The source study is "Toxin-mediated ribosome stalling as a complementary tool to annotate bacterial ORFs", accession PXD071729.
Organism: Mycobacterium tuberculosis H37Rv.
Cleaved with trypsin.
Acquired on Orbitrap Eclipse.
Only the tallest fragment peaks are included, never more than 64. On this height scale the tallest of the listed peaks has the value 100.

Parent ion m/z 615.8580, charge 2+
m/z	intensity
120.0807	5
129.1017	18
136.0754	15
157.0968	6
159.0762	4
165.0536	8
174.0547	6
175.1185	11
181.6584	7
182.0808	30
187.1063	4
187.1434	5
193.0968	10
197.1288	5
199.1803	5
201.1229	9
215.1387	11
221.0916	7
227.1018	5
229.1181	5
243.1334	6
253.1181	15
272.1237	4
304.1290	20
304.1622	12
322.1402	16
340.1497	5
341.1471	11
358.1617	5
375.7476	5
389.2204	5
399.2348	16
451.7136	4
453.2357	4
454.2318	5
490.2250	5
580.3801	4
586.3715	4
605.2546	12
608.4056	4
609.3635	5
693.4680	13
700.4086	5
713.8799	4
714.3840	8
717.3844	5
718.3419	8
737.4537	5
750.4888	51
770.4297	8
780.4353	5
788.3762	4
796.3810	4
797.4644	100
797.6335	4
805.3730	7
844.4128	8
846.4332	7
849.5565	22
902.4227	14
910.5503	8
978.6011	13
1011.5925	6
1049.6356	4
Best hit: AGIKPIIGVEAY (secure)
Modifications: none; Elemental formula: C58H95N13O16; Calculated monoisotopic mass: 1229.7020 Da; Share of listed intensity explained: 27%; Backbone bonds with an ion: 6 of 11; Protein: DNA polymerase III subunit alpha (dnaE1, P9WNT7); Position in protein: 64-75; Organism: Mycobacterium tuberculosis; Precursor neutral mass: 1229.701 Da; Cleavage: one end was not made by the enzyme
Marked peaks: 750.49 -> b8; 182.08 -> y1; 849.56 -> b9; 253.12 -> y2; 136.08 -> immonium Y; 978.60 -> b10; 693.47 -> b7; 609.36 -> int PIIGVE; 375.75 -> b8 2+; 580.38 -> b6; 1049.64 -> b11